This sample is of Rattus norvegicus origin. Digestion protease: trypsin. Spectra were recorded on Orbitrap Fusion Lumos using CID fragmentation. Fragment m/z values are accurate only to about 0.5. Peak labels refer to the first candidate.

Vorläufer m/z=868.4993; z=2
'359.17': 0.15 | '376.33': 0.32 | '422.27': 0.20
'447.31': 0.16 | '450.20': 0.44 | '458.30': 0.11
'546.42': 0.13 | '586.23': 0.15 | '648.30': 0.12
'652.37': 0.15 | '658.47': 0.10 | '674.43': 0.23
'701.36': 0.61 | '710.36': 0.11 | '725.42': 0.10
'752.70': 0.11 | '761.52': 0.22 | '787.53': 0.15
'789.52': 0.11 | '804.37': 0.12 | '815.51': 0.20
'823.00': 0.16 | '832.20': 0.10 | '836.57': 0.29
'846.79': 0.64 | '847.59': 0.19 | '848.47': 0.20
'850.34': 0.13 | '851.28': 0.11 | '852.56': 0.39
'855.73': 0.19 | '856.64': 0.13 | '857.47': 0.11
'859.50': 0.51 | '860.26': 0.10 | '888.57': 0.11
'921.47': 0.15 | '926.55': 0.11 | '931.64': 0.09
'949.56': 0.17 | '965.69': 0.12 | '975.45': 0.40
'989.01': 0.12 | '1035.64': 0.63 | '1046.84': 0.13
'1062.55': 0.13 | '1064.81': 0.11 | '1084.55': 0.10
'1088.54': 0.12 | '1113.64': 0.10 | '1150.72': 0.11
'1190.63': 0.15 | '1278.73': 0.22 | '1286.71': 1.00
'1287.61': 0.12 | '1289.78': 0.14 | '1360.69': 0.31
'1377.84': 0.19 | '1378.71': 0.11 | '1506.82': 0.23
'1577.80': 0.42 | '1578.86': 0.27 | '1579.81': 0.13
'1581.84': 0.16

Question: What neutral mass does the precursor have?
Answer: It comes to 1734.984 Da, via (m/z − 1.00728) × 2.

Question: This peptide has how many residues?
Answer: Residues: 12.

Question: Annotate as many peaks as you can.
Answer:
b1	359.17
y1	376.33
y2	447.31
b2	458.30
y3	546.42
b4	586.23
y4	674.43
b5	701.36
y5	787.53
b6	848.47
parent-H2O 2+	859.50
y6	888.57
a7	921.47
b7	949.56
y7	1035.64
b8	1062.55
y8	1150.72
b9	1190.63
y10	1278.73
b10	1289.78
b11	1360.69
y11	1377.84
y11 iso1	1378.71

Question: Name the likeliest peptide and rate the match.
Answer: [+229.1629]-EVGADFTIQVAK[+229.1629] (almost certain)

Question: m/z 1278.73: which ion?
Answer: The identity of the m/z 1278.73 peak is y10: the last 10 residues (GADFTIQVAK), charge 1+.

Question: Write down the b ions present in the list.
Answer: b1, b2, b4, b5, b6, b7, b8, b9, b10 and b11.

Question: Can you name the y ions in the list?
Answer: y1, y2, y3, y4, y5, y6, y7, y8, y10 and y11.

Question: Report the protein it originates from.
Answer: Sorbitol dehydrogenase (Sord, P27867), residues 215 to 226; it is shared, with other genes numbering 1.